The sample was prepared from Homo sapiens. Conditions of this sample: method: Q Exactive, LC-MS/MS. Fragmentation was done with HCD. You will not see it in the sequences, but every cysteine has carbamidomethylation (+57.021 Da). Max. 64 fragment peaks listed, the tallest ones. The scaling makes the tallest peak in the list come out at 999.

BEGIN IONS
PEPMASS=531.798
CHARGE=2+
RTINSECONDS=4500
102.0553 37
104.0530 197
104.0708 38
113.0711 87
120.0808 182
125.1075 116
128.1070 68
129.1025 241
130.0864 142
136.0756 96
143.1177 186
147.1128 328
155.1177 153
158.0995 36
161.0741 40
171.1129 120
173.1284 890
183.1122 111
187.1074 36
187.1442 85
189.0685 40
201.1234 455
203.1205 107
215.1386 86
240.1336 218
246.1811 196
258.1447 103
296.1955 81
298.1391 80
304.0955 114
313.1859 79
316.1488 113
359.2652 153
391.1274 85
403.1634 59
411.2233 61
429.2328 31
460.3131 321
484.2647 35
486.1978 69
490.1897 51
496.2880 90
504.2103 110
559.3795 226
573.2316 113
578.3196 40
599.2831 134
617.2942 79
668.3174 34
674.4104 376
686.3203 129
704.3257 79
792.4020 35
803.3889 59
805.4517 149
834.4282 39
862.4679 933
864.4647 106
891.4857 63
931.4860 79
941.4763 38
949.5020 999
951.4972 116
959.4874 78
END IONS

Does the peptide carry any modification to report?
Negative.

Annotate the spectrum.
147.1128 (y1 +K); 246.1811 (y2 +V); 359.2652 (y3 +I); 460.3131 (y4 +T); 559.3795 (y5 +V); 674.4104 (y6 +D); 805.4517 (y7 +M); 862.4679 (y8 +G); 949.5020 (y9 +S); 201.1234 (b2 +LS); 258.1447 (b3 +G); 504.2103 (b5 +MD); 704.3257 (b7 +VT); 129.1025 (y1-H2O); 130.0864 (y1-NH3); 931.4860 (y9-H2O); 183.1122 (b2-H2O); 240.1336 (b3-H2O); 486.1978 (b5-H2O); 686.3203 (b7-H2O); 173.1284 (a2); 161.0741 (int GM-CO); 187.1442 (int TI-CO); 189.0685 (int GM); 215.1386 (int TI); 298.1391 (int DVT-H2O); 304.0955 (int GMD); 316.1488 (int DVT); 391.1274 (int SGMD); 403.1634 (int GMDV); 429.2328 (int DVTI); 104.0530 (M immonium)

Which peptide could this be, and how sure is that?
{"LSGMDVTIVK": "near certain"}

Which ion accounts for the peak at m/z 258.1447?
mz=258.1447; ion=b3; description=the first 3 residues (LSG), charge 1+

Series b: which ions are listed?
b2, b3, b5 and b7.

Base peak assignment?
m/z 949.5020 is labelled y9, which refers to the last 9 residues (SGMDVTIVK), charge 1+.

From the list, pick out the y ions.
y1, y2, y3, y4, y5, y6, y7, y8 and y9.